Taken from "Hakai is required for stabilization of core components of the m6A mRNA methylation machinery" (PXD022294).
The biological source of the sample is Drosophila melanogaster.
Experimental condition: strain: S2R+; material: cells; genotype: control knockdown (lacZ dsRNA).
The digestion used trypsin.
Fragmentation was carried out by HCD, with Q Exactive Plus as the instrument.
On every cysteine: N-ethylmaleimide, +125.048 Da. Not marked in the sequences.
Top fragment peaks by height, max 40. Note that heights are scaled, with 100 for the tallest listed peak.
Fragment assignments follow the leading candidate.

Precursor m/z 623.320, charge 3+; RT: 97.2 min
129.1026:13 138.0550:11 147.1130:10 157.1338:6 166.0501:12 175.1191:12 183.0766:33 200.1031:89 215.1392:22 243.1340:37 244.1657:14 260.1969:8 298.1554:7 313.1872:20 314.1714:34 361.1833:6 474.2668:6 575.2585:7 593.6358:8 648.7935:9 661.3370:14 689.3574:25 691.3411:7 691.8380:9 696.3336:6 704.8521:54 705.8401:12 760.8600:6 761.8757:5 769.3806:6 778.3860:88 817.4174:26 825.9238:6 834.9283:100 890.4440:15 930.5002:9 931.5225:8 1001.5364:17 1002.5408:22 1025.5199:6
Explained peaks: 147.1130 = y1, 260.1969 = y2, 661.3370 = y11^2+, 704.8521 = y12^2+, 778.3860 = y13^2+, 834.9283 = y14^2+, 200.1031 = b2, 313.1872 = b3, 129.1026 = y1-H2O, 696.3336 = y12-NH3^2+, 769.3806 = y13-H2O^2+, 825.9238 = y14-H2O^2+, 890.4440 = y15-NH3^2+, 183.0766 = b2-NH3
Top hit: AQLFSGYNRPYSSHLK, fairly confident
Modifications: none; Monoisotopic mass: 1866.9377 Da; Share of listed intensity explained: 57%; Neutral mass: 1866.938 Da